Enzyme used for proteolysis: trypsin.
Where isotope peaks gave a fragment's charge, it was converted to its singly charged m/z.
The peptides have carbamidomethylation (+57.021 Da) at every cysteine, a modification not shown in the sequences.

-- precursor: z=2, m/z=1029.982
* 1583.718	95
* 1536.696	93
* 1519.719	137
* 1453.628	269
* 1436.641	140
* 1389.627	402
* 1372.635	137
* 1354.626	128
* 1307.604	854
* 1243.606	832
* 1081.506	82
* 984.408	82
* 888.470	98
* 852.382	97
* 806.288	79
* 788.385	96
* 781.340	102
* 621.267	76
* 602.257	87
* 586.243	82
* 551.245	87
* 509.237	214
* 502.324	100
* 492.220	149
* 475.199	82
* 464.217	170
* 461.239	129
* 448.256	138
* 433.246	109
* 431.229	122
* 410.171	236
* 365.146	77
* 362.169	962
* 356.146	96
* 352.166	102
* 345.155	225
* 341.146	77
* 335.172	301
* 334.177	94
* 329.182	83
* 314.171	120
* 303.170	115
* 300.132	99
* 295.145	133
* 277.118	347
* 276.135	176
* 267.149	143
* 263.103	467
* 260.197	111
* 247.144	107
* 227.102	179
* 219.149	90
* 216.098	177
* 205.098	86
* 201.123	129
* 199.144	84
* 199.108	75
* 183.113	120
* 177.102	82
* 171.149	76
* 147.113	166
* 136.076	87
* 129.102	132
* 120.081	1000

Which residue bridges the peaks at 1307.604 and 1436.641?
The match is glutamate (E): gap 129.037, residue mass 129.043.

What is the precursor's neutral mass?
2057.949 Da, i.e. (m/z − 1.00728) × 2.

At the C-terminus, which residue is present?
K (lysine).

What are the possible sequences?
ISAGFFEPEETSM[+15.9949]DEILK (confidence 0.99)

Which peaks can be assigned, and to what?
120.081: imm. F
1307.604: y11
1243.606: y11-CH4SO
216.098: internal-SAG
276.135: internal-AGF
147.113: y1
1436.641: y12
1519.719: y13-CH4SO
129.102: y1-H2O
201.123: b2
183.113: b2-H2O
260.197: y2
352.166: internal-GFF
502.324: y4
888.470: y8-CH4SO
356.146: internal-EPE
1583.718: y13
329.182: b4
1081.506: y9

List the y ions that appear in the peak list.
y1, y2, y4, y9, y11, y12 and y13.

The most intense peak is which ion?
The peak at m/z 120.081 comes from imm. F, that is, the immonium ion of phenylalanine.